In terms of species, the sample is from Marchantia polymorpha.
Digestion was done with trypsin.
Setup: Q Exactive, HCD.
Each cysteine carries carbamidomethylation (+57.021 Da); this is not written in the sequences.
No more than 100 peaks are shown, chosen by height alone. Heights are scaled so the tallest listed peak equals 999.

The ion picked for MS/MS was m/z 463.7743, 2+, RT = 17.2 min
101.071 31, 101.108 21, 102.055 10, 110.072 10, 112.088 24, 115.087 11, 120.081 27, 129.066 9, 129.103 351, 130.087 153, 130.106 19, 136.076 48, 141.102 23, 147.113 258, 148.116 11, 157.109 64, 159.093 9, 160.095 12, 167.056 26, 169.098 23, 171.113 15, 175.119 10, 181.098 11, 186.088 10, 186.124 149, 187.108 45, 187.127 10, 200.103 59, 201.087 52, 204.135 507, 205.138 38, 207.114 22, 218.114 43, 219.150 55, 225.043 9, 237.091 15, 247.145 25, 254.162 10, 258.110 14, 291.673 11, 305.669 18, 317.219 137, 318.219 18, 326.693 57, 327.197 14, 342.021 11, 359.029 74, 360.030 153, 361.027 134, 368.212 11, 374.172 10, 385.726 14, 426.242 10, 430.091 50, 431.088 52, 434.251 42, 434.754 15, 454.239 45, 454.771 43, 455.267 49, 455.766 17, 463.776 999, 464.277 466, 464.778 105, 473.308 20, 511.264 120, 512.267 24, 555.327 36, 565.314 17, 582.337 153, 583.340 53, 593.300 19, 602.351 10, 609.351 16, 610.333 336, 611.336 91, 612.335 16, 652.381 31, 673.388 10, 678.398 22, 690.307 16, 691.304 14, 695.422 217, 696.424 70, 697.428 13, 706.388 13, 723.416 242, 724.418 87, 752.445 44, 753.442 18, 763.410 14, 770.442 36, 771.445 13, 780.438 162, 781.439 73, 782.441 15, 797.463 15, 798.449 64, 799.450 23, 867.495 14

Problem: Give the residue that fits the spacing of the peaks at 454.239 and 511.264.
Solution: Difference 57.025, in line with glycine (G) (residue mass 57.021).

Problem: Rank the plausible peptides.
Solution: RPAEGVLGK
Confidence in the match: 99%

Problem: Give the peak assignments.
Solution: 147.113 (y1), 204.135 (y2), 317.219 (y3), 473.308 (y5), 602.351 (y6), 673.388 (y7), 770.442 (y8), 385.726 (y8++), 254.162 (b2), 454.239 (b4), 511.264 (b5), 610.333 (b6), 305.669 (b6++), 723.416 (b7), 780.438 (b8), 129.103 (y1-H2O), 130.087 (y1-NH3), 186.124 (y2-H2O), 187.108 (y2-NH3), 593.300 (b6-NH3), 706.388 (b7-NH3), 763.410 (b8-NH3), 582.337 (a6), 695.422 (a7), 752.445 (a8), 454.771 (parent-H2O++), 455.267 (parent-NH3++), 463.776 (parent++), 141.102 (int. PA-CO), 169.098 (int. PA), 171.113 (int. LG), 201.087 (int. AE), 258.110 (int. AEG), 101.108 (Imm-K), 102.055 (Imm-E), 112.088 (Imm-R-NH3), 130.106 (y1-H2O M+1), 148.116 (y1 M+1), 187.127 (y2-H2O M+1), 205.138 (y2 M+1), 318.219 (y3 M+1), 455.766 (parent-NH3++ M+1), 464.277 (parent++ M+1), 464.778 (parent++ M+2), 512.267 (b5 M+1), 583.340 (a6 M+1), 611.336 (b6 M+1), 612.335 (b6 M+2), 696.424 (a7 M+1), 697.428 (a7 M+2), 724.418 (b7 M+1), 753.442 (a8 M+1), 771.445 (y8 M+1), 781.439 (b8 M+1), 782.441 (b8 M+2)

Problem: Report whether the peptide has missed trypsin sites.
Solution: No, none.

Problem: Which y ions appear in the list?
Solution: y1, y2, y3, y5, y6, y7 and y8.